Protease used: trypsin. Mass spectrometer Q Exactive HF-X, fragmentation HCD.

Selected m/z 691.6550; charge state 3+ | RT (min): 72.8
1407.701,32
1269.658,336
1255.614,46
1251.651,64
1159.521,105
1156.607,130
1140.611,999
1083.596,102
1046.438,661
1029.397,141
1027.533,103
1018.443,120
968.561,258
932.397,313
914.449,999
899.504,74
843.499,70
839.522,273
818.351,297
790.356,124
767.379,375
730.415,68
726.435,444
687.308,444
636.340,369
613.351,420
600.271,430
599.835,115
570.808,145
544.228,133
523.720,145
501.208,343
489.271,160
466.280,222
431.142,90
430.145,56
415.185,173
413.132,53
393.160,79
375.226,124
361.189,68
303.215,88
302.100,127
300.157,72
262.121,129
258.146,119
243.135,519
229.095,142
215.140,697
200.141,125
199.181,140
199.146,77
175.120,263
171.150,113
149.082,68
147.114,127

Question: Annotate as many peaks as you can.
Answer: y1 at 147.114, y3 at 375.226, y4 at 489.271, y5 at 636.340, y6 at 767.379, y7 at 914.449, y8 at 1027.533, y10 at 1255.614, b4 at 501.208, b5 at 600.271, b6 at 687.308, b7 at 818.351, b8 at 932.397, b9 at 1046.438, b9 2+ at 523.720, b10 at 1159.521, y2-H2O at 258.146, a7 at 790.356, a9 at 1018.443, int NN at 229.095, int FN at 262.121, int FNV at 361.189, int MFN at 393.160

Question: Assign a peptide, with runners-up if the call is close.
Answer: RNDDVSMNNIFMFNVEK
ID confidence: near certain, 99%
Other contenders: none

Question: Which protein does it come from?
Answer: Cytoadherence linked asexual protein 9 (PF3D7_0935800, Q8I2G2), residues 909 to 925.

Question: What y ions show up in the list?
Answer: y1, y3, y4, y5, y6, y7, y8 and y10.